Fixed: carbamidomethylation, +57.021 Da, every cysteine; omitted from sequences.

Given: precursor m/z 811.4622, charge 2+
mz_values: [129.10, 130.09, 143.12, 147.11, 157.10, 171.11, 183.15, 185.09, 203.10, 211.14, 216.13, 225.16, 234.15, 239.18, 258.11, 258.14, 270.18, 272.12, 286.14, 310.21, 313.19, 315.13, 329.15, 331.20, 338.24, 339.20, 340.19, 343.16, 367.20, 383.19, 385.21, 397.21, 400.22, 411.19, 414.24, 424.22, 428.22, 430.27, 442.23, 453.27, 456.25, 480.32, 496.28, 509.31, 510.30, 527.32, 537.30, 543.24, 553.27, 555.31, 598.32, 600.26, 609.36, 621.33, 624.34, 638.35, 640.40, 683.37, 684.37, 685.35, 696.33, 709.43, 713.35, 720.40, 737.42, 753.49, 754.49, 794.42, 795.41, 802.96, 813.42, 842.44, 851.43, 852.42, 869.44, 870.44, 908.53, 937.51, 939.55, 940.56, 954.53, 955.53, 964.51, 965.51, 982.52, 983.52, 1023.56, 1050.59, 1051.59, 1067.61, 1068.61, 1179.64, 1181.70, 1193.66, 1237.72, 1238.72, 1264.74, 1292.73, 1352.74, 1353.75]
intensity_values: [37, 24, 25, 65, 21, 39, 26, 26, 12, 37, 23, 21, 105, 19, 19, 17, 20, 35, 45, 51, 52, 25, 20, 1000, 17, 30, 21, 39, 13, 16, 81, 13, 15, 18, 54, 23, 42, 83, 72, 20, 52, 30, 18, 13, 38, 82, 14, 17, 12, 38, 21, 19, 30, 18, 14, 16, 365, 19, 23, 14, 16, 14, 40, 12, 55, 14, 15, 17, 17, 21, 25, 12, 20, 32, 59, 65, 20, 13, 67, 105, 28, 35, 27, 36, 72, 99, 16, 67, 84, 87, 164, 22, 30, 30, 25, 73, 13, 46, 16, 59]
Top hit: LGVDGIQEGIPLVPSK (prob. 0.99)
Modified residues: none
Theoretical neutral mass: 1620.9087 Da
Intensity explained: 67%
Backbone bonds with an ion: 12 of 15
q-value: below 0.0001
Precursor neutral mass: 1620.910 Da
Residues the ladder does not order: L1-G2, E8-G9, P11-L12
Peak identities:
y1-H2O	129.10
y1-NH3	130.09
a2	143.12
y1	147.11
internal-GV	157.10
b2	171.11
internal-IP-CO	183.15
internal-PS	185.09
internal-IP	211.14
y2-H2O	216.13
y2	234.15
internal-QE	258.11
b3	270.18
internal-GVD	272.12
internal-DGI	286.14
internal-PLV	310.21
y3-H2O	313.19
internal-QEG	315.13
internal-GVDG	329.15
y3	331.20
b4-H2O	367.20
b4	385.21
internal-EGIP	397.21
a5	414.24
b5-H2O	424.22
internal-GIQE	428.22
y4	430.27
b5	442.23
a6	527.32
b6-H2O	537.30
b6	555.31
y6	640.40
b7	683.37
y7	753.49
p-NH3^2	802.96
b9-H2O	851.43
b9	869.44
b9 iso1	870.44
y9	939.55
a10	954.53
b10-H2O	964.51
b10	982.52
y10-NH3	1050.59
y10-NH3 iso1	1051.59
y10	1067.61
y12	1237.72
y13	1352.74

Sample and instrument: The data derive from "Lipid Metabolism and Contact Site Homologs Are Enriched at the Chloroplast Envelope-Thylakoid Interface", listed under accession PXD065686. The material is from Lathyrus oleraceus. The sample: material: chloroplast membrane fraction; extract: sucrose gradient membrane fraction, in-gel tryptic digest. For digestion, trypsin was used. MS used: Orbitrap Eclipse.